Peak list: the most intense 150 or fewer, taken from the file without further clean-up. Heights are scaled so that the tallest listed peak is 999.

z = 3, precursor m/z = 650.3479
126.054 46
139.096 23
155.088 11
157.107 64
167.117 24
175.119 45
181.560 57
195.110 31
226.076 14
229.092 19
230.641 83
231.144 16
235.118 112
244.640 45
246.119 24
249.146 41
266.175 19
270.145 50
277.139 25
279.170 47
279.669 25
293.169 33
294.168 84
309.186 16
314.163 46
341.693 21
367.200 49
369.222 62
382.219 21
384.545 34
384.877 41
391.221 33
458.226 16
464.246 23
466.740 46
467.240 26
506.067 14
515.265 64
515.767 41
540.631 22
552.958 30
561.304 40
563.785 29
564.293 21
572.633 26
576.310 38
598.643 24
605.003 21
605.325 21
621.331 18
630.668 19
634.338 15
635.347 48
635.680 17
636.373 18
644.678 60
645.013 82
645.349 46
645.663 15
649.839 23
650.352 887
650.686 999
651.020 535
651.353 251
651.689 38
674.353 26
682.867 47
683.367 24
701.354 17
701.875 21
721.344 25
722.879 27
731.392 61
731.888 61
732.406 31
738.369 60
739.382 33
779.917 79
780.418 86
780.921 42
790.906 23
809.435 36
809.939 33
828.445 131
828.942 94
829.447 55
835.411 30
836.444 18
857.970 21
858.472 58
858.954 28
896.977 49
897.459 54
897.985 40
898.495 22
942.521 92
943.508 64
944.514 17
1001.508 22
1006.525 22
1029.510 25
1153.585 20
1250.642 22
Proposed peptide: RHPPPPPFQNQQRPPR
Confidence: 0.99
Mods: none | Molecular formula: C87H133N31O21 | Monoisotopic mass: 1948.0292 Da | Intensity explained: 65% | Bond coverage: 8 of 15 | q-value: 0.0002 | Protein: Proline-rich protein 4 (PRR4, Q16378) | Order taken from the database: P7-R13
Annotated peaks:
157.107 → y1-18
175.119 → y1
244.640 → b4(2+)
266.175 → a2
277.139 → b2-17
293.169 → b5(2+)
294.168 → b2
341.693 → b6(2+)
369.222 → y3
382.219 → internal-QRP
391.221 → b3
634.338 → y10(2+)
644.678 → parent-17(3+)
645.013 → parent-17(3+) 13C
645.349 → parent-17(3+) 13C2
650.352 → parent(3+)
650.686 → parent(3+) 13C
651.020 → parent(3+) 13C2
651.353 → parent(3+) 13C3
674.353 → y11-17(2+)
682.867 → y11(2+)
683.367 → y11(2+) 13C
722.879 → y12-17(2+)
731.392 → y12(2+)
731.888 → y12(2+) 13C
779.917 → y13(2+)
780.418 → y13(2+) 13C
780.921 → y13(2+) 13C2
828.445 → y14(2+)
828.942 → y14(2+) 13C
829.447 → y14(2+) 13C2
896.977 → y15(2+)
1006.525 → y8-17
1153.585 → y9-17
1250.642 → y10-17

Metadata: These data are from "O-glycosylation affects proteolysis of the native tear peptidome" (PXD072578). The sample was sourced from Homo sapiens. The peptides went into the measurement without being digested by a protease. Spectra from Orbitrap Eclipse, fragmentation method HCD.